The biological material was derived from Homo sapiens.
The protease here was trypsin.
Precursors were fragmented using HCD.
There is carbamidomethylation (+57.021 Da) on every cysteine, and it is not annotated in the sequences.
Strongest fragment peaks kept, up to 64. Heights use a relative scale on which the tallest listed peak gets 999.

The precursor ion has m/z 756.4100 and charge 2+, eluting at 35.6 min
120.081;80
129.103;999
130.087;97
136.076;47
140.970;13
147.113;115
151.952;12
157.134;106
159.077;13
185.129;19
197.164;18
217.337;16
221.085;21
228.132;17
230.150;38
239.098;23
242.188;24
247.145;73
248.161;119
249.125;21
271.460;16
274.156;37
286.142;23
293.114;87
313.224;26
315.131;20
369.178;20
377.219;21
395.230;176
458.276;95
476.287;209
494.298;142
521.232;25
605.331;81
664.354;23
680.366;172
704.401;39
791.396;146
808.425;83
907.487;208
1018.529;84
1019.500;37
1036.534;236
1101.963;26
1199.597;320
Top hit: ALKYEVQGEVFTK 0.99
Modifications: none
Elemental formula: C70H110N16O21
Monoisotopic mass: 1510.8031 Da
Cleavages seen: 10 of 12
Protein match: C-reactive protein (CRP, P02741)
Position in protein: 207-219
Organism: Homo sapiens
Neutral mass: 1510.805 Da
Residues the ladder does not order: A1-L2, G8-E9
Marked peaks:
  120.08 F immonium
  129.10 y1-H2O+
  130.09 y1-NH3+
  136.08 Y immonium
  147.11 y1+
  157.13 a2+
  185.13 b2+
  230.15 y2-H2O+
  242.19 int LK
  247.15 int VF
  248.16 y2+
  249.13 int FT
  286.14 int GEV
  293.11 int YE
  313.22 b3+
  315.13 int QGE
  377.22 y3-H2O+
  395.23 y3+
  458.28 b4-H2O+
  476.29 b4+
  494.30 y4+
  605.33 b5+
  664.35 y11++
  680.37 y6+
  704.40 b6+
  791.40 y7-NH3+
  808.43 y7+
  907.49 y8+
  1018.53 b9+
  1019.50 y9-NH3+
  1036.53 y9+
  1199.60 y10+